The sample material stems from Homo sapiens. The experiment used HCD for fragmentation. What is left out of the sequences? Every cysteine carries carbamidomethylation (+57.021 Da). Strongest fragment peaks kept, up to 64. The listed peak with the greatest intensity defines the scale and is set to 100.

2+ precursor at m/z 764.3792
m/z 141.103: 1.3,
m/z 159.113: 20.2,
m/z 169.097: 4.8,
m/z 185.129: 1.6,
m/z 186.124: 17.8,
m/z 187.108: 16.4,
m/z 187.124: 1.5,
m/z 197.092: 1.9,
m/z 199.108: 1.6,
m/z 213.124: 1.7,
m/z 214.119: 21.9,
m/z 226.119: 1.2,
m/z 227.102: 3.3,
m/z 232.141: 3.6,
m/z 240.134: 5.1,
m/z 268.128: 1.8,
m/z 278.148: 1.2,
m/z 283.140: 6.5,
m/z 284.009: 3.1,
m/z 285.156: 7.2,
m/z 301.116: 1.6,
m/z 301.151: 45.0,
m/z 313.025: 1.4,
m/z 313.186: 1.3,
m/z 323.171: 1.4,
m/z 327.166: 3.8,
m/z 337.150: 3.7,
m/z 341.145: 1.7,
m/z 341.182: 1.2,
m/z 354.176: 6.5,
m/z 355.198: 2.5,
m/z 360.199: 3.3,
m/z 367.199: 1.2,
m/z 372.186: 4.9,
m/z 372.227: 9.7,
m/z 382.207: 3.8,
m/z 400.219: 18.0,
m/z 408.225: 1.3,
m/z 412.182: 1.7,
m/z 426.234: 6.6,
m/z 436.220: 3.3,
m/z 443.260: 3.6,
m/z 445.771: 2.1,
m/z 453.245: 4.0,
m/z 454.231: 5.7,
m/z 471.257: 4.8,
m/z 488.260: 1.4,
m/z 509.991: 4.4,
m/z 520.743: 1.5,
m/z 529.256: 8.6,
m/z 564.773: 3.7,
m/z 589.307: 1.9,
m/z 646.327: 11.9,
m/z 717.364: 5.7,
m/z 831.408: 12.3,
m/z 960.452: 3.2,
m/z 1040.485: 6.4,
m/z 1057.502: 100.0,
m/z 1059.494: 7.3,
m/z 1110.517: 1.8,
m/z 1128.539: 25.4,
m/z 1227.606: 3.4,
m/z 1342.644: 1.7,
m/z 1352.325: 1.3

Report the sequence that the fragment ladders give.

For precursor m/z 764.3792 and charge 2+: neutral mass 1526.744 Da.

y ladder as read from the C-terminus, with water plus a proton (19.018) as the base:
y2 232.141: +213.123 = a gap consistent with G + R, or N + V
y3 360.199: +128.058 = Q
y4 488.260: +128.061 = Q
y5 589.307: +101.047 = T
y6 646.327: +57.020 = G
y7 717.364: +71.037 = A
y8 831.408: +114.044 = N
y9 960.452: +129.044 = E
y10 1057.502: +97.050 = P
y11 1128.539: +71.037 = A
y12 1227.606: +99.067 = V
MH+ - last y ion: 300.15 = an unassigned stretch

b ladder, read from the N-terminal end, beginning with a proton (1.007):
b2 187.108: +186.101 = a gap consistent with S + V
b3 301.151: +114.043 = N
b4 400.219: +99.068 = V
b5 471.257: +71.038 = A

So far the sequence reads {186.101}NVAPENAGTQQ{213.123}, with masses in place of the unread parts.

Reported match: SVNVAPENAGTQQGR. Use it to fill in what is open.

The gap of 186.101 is SV, calculated 186.100.
The gap of 213.123 is GR, calculated 213.123.
Its calculated mass is 1526.744 Da, and the precursor gives 1526.744.

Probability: 0.99
Peak annotations:
a2: 159.113
b2-H2O: 169.097
VN-CO internal: 186.124
b2: 187.108
PE-CO internal: 199.108
VN internal: 214.119
PE internal: 227.102
y2: 232.141
b3-H2O: 283.140
NVA internal: 285.156
b3: 301.151
VNV internal: 313.186
PEN internal: 341.145
y3: 360.199
a4: 372.227
b4-H2O: 382.207
b4: 400.219
APEN internal: 412.182
a5: 443.260
b5-H2O: 453.245
b5-NH3: 454.231
b5: 471.257
y4: 488.260
y10-NH3++: 520.743
y10++: 529.256
y11++: 564.773
y5: 589.307
y6: 646.327
y7: 717.364
y8: 831.408
y9: 960.452
y10: 1057.502
y11: 1128.539
y12: 1227.606